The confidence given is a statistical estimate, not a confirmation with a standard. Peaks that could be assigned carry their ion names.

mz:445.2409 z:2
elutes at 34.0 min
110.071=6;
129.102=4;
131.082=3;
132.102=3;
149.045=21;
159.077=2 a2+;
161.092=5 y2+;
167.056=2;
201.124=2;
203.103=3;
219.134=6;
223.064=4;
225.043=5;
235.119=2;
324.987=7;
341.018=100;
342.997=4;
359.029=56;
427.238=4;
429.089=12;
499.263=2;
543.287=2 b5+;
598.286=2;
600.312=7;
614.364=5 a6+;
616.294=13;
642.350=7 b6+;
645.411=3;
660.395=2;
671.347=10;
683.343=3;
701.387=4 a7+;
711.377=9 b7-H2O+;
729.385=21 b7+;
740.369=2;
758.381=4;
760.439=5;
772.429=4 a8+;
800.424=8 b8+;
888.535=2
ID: GERISVSAA
Conf.: 0.90
Error: +0.8 ppm | Explained intensity: 18% | Cleavages seen: 4 of 8 | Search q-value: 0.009 | From protein: Proteasome subunit beta type-8 (PSMB8, P28062) | Protein positions: 143-151 | Organism: Homo sapiens | Residues whose order the peaks leave open: G1-S5

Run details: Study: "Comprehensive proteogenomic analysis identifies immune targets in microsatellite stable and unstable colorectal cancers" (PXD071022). Source species: Homo sapiens. Sample details: material: primary tumor tissue (large intestine); clinical group: colorectal adenocarcinoma; extract: HLA class I peptides (W6/32 immunoprecipitation). Take into account that no protease digestion was applied to these peptides. What were the spectra measured on? Orbitrap Ascend.